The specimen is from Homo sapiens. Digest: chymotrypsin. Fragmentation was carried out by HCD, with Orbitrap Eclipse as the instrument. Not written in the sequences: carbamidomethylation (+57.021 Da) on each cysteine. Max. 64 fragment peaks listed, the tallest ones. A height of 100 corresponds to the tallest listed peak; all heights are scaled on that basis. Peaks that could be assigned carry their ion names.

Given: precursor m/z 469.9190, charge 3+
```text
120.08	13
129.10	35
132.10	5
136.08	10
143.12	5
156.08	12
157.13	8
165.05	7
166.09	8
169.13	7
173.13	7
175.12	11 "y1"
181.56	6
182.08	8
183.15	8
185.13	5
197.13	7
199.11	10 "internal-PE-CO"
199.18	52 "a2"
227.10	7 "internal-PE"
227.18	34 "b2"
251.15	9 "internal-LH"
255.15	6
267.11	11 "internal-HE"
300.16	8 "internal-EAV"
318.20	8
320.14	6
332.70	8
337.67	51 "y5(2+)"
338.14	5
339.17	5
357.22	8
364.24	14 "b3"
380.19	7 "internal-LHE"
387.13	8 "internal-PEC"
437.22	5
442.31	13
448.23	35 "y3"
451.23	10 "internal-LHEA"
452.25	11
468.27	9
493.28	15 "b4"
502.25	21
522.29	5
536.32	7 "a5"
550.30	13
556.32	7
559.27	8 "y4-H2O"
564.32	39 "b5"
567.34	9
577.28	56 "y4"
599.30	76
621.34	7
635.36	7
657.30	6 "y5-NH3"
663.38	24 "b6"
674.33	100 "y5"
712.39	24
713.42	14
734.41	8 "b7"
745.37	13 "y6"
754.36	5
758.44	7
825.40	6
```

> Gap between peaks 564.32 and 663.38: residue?
Observed difference: 99.06. Matching residue: valine (V). Residue mass: 99.07.

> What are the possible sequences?
#1 ILHEAVAPECLR (prob. 99%)